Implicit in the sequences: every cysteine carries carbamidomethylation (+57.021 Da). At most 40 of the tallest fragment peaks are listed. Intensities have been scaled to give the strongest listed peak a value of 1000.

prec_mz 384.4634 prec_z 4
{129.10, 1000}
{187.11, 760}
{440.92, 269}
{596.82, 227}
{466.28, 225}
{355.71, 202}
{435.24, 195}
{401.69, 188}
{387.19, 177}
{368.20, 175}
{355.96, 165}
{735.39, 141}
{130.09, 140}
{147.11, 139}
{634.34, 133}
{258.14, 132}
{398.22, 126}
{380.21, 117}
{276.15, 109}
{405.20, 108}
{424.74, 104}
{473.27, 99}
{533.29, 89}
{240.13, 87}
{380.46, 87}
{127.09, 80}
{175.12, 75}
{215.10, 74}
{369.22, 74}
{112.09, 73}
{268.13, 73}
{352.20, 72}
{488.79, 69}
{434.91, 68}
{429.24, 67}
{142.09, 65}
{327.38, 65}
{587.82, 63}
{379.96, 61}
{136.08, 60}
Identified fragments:
y1 147.11
y2 276.15
y3 405.20
y4 533.29
y5 634.34
y6 735.39
y6++ 368.20
y7++ 424.74
y8++ 488.79
y10++ 596.82
y10+++ 398.22
y11+++ 440.92
y12++++ 355.71
b2 215.10
y1-H2O 129.10
y1-NH3 130.09
y2-H2O 258.14
y3-H2O 387.19
y10-H2O++ 587.82
a2 187.11
prec-H2O++++ 379.96
prec-NH3++++ 380.21
int(KSEK) 473.27
y12++++ isotope 355.96
prec-NH3++++ isotope 380.46
Proposed sequence: DVKSEKLTTKEEK
Reliability: 0.99
Other contenders: nothing close
Mods: none
Molecular formula: C65H115N17O25
Error: -0.3 ppm
Explained intensity: 76%
Protein's organism: Homo sapiens
Observed mass: 1533.824 Da

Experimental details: This sample is of Homo sapiens origin. Experimental condition: strain: HEK293T; material: cells. Digest: trypsin. The data were collected using HCD fragmentation.